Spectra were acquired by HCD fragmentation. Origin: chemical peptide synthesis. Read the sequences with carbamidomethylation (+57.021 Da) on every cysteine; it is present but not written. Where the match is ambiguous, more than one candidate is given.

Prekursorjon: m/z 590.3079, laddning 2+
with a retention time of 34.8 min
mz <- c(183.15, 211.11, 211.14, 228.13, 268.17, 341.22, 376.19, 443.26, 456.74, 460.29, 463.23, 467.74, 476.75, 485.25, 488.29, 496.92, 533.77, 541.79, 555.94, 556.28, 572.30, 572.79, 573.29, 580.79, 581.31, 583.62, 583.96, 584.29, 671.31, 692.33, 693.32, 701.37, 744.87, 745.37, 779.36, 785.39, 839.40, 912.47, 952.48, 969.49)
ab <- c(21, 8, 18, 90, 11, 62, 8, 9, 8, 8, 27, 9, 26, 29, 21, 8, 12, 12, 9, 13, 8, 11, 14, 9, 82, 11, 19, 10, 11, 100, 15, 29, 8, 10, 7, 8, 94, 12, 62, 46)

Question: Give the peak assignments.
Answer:
- y3 +NSR, 376.19
- y4 +S, 463.23
- y6 +TQ, 692.33
- y7 +F, 839.40
- y8 +L, 952.48
- y8²⁺, 476.75
- y9²⁺ +N, 533.77
- b2 +LN, 228.13
- b3 +L, 341.22
- b4 +F, 488.29
- y8-H2O²⁺, 467.74
- b2-NH3, 211.11
- a4, 460.29
- p-H2O²⁺, 581.31

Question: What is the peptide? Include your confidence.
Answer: LNLFTQSNSR - 99%

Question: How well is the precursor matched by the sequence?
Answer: Calculation gives m/z 590.3095, hence an error of -2.7 ppm.

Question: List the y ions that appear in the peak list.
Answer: y3, y4, y6, y7, y8 and y9.

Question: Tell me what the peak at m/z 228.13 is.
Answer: m/z 228.13 is identified as b2, representing the first 2 residues (LN), charge 1+.